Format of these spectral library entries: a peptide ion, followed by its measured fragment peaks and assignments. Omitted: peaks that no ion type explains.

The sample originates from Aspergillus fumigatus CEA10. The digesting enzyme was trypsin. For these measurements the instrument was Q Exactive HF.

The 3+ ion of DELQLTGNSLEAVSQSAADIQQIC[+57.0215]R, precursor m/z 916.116
[
1376.66 <353> (y12);
1161.57 <270> (y10);
1074.54 <270> (y9);
1003.50 <588> (y8);
932.46 <481> (y7);
817.43 <420> (y6);
704.35 <570> (y5);
700.35 <111> (b6);
599.30 <194> (b5);
576.29 <277> (y4);
486.22 <223> (b4);
448.23 <290> (y3);
360.15 <73> (int TGNS);
358.16 <382> (b3);
335.15 <399> (y2);
330.17 <93> (a3);
258.11 <117> (int AAD);
245.08 <1000> (b2);
242.15 <526> (int LQ);
217.08 <342> (a2);
216.10 <255> (int SQ);
215.14 <131> (int LT);
201.12 <107> (int SL);
201.09 <106> (int EA);
198.09 <100> (int SQ-H2O);
197.13 <78> (int LT-H2O);
175.12 <332> (y1)
]
Confidence: confident, 99%